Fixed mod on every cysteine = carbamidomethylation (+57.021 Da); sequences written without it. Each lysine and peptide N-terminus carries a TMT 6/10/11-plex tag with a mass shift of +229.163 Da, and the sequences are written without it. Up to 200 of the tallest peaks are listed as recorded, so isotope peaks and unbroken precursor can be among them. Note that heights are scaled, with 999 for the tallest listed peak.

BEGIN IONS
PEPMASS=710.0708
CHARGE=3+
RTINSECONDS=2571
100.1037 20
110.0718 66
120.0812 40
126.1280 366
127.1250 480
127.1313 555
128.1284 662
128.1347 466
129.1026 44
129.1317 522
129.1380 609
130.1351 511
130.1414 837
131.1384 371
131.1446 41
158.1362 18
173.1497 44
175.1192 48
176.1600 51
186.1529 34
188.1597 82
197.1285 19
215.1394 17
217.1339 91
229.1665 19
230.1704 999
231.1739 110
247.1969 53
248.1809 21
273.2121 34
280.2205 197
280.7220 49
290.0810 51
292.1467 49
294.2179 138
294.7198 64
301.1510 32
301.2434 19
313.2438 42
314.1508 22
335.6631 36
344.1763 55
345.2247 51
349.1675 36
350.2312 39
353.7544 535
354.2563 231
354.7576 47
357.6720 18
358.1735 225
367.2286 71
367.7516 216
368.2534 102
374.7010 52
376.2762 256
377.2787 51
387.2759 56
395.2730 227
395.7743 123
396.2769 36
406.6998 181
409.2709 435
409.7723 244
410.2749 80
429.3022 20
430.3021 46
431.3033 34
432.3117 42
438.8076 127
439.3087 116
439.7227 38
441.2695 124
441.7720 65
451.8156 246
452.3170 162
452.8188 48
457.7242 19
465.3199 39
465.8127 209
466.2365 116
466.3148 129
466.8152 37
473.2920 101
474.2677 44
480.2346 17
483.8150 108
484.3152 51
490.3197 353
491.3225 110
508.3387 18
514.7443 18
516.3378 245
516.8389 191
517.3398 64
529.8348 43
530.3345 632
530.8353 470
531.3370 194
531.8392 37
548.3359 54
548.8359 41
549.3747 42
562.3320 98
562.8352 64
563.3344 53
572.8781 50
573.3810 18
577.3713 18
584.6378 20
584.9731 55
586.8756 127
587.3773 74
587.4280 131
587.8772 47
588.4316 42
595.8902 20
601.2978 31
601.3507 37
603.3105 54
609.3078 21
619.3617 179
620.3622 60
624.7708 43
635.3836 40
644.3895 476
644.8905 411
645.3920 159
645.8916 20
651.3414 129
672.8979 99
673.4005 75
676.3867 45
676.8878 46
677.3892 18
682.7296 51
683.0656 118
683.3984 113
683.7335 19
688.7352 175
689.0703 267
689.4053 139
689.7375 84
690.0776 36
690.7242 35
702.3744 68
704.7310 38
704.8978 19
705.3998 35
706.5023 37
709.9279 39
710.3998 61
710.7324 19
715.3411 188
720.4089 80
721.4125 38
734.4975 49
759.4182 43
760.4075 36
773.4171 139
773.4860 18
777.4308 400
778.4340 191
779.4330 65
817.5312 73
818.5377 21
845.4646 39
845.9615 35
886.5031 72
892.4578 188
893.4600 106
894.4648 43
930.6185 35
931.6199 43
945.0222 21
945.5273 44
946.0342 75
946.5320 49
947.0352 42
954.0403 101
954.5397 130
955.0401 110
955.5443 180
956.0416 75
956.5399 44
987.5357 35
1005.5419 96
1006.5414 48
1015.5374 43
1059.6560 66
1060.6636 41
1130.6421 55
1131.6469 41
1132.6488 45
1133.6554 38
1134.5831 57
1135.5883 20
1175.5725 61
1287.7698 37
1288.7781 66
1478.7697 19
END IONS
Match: KFM(ox)IELDGTENK
Posterior probability: 99%
Elemental formula: C86[13C]12H161N18[15N]3O28S | Monoisotopic mass: 2127.1854 Da | Intensity explained: 49% | Backbone bonds with an ion: 11 of 11 | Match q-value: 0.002 | Protein: Beta-enolase (Eno3, P21550) | Residues: 92-103 | Observed mass: 2127.191 Da | Stretches of unproven order: none
Assignments:
m/z 230.1704: cleaved tag
m/z 130.1414: tag reporter
m/z 128.1284: tag reporter
m/z 129.1380: tag reporter
m/z 127.1313: tag reporter
m/z 129.1317: tag reporter
m/z 130.1351: tag reporter
m/z 127.1250: tag reporter
m/z 128.1347: tag reporter
m/z 777.4308: y5
m/z 131.1384: tag reporter
m/z 126.1280: tag reporter
m/z 490.3197: y2
m/z 689.0703: p-CH4SO+++ isotope
m/z 376.2762: y1
m/z 367.7516: b2++
m/z 778.4340: y5 isotope
m/z 892.4578: y6
m/z 619.3617: y3
m/z 688.7352: p-CH4SO+++
m/z 689.4053: p-CH4SO+++ 2nd isotope
m/z 294.2179: b1++
m/z 587.4280: b1
m/z 441.2695: b3++
m/z 231.1739: cleaved tag isotope
m/z 491.3225: y2 isotope
m/z 893.4600: y6 isotope
m/z 368.2534: b2++ isotope
m/z 473.2920: y2-NH3
m/z 562.3320: b5++
m/z 1005.5419: y7
m/z 689.7375: p-CH4SO+++ 3rd isotope
m/z 720.4089: y4
m/z 817.5312: b3-CH4SO
m/z 1059.6560: b5-CH4SO
m/z 441.7720: b3++ isotope
m/z 779.4330: y5 2nd isotope
m/z 294.7198: b1++ isotope
m/z 562.8352: b5++ isotope
m/z 620.3622: y3 isotope
m/z 1134.5831: y8
m/z 563.3344: b5++ 2nd isotope
m/z 377.2787: y1 isotope
m/z 734.4975: b2
m/z 1006.5414: y7 isotope
m/z 676.8878: b7++ isotope
m/z 676.3867: b7++
m/z 894.4648: y6 2nd isotope
m/z 759.4182: y5-H2O
m/z 588.4316: b1 isotope
m/z 131.1446: tag reporter
m/z 1060.6636: b5-CH4SO isotope
m/z 120.0812: imm F
m/z 721.4125: y4 isotope
m/z 706.5023: a2
m/z 601.3507: y3-H2O
m/z 1287.7698: b7-CH4SO
m/z 760.4075: y5-NH3
m/z 930.6185: b4-CH4SO
m/z 987.5357: y7-H2O
m/z 818.5377: b3-CH4SO isotope
m/z 1135.5883: y8 isotope
m/z 704.8978: b8++
m/z 677.3892: b7++ 2nd isotope

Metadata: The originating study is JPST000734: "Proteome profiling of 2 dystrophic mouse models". Sample source (organism): Mus musculus. Recorded for this sample: strain: C57BL/6 background; material: tibialis anterior muscle; health: mixed: healthy and Duchenne muscular dystrophy models; time: 16 weeks of age; multiplexed genotypes: wild type, mdx, mdx52 (3 mice each); fraction: IEF fraction 69. Proteins were proteolysed with trypsin. Mass spectrometer: Q Exactive. Fragmentation method: HCD.